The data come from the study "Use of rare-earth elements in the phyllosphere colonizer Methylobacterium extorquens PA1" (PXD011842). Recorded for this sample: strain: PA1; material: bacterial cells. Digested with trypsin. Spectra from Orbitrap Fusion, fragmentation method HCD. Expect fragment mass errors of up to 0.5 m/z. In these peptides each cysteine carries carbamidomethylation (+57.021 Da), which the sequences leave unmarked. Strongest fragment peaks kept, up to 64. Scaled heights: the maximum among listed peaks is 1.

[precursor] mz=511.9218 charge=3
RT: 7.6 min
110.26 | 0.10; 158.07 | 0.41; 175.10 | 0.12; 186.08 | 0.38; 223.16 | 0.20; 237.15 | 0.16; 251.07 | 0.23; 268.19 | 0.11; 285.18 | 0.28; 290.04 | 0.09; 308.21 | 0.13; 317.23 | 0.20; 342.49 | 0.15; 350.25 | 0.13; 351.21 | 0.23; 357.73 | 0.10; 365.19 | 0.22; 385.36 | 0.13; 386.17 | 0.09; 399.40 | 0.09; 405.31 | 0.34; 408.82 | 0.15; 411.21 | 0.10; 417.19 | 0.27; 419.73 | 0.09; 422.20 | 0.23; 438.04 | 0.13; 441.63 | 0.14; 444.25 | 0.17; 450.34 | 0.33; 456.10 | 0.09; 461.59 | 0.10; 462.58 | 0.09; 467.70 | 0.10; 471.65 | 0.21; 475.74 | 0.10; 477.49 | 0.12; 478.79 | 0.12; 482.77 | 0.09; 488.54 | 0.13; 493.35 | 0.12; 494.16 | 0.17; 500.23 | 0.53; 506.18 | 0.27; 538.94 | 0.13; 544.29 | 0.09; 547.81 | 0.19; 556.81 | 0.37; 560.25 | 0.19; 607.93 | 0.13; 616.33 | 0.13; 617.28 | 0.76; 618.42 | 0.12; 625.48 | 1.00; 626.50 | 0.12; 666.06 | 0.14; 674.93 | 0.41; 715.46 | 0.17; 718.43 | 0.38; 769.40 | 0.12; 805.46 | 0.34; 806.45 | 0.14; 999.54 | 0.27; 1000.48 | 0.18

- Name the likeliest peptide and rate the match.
  NAVHIGHSTGGGEAAR (almost certain)

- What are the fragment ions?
  158.07 is a2 | 175.10 is y1 | 186.08 is b2 | 268.19 is b3-NH3 or b5++ | 285.18 is b3 | 317.23 is y3 | 365.19 is b7++ | 408.82 is b8++ | 422.20 is b4 | 450.34 is y14+++ or b9-H2O++ | 471.65 is y10++ | 478.79 is b10-H2O++ | 500.23 is y11++ | 506.18 is p-H2O+++ | 556.81 is y12++ | 560.25 is y6 | 617.28 is y7 | 618.42 is y7 isotope | 625.48 is y13++ | 674.93 is y14++ | 718.43 is y8 | 805.46 is y9 | 806.45 is y9 isotope | 999.54 is y11 | 1000.48 is y11 isotope

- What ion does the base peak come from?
  The ion y13++ accounts for m/z 625.48: the last 13 residues (HIGHSTGGGEAAR), charge 2+.

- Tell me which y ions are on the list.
  y1, y3, y6, y7, y8, y9, y10, y11, y12, y13 and y14.

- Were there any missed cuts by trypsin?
  None.

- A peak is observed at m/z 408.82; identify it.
  m/z 408.82 = b8++; the first 8 residues (NAVHIGHS), charge 2+.